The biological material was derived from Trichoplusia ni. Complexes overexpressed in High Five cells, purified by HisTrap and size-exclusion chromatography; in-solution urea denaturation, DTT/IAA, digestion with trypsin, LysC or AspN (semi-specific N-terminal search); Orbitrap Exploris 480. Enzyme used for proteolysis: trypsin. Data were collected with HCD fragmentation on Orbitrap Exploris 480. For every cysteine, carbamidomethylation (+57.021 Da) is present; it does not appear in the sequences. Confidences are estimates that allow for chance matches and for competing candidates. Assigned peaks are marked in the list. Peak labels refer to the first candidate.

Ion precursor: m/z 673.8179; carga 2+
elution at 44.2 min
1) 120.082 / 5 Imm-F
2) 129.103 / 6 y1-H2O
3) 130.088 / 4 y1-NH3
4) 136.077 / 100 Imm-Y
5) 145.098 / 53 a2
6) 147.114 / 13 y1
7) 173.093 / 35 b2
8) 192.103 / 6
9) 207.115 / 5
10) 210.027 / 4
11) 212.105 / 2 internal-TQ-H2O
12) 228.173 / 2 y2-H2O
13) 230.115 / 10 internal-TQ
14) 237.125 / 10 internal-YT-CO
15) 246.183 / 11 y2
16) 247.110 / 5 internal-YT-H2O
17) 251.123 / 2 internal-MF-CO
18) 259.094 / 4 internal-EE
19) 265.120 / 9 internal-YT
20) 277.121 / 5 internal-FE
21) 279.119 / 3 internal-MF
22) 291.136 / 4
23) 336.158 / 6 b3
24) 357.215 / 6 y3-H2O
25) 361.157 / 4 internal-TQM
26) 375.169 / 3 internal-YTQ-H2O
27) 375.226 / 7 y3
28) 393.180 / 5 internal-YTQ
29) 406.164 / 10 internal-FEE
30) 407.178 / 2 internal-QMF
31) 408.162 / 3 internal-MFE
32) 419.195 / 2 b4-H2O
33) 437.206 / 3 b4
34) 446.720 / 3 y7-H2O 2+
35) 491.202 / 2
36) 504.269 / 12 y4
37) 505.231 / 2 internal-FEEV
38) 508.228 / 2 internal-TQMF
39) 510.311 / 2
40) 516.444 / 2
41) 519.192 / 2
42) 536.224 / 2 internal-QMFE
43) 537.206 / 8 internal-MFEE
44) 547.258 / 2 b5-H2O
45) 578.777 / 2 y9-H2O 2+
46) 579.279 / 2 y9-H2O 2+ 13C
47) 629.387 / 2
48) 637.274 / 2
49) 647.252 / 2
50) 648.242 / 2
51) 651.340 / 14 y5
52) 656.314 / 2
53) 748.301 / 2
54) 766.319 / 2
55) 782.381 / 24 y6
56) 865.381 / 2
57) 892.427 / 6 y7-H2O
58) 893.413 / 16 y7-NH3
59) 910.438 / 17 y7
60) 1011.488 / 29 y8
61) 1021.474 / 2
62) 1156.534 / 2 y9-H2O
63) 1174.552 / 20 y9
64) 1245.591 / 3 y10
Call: TAYTQMFEEVK (prob. 99%)
Modifications: none; Monoisotopic mass: 1345.6224 Da; Mass error: -0.9 ppm; Source protein: Replication protein A subunit (LOC113498438, A0A7E5W1Q7)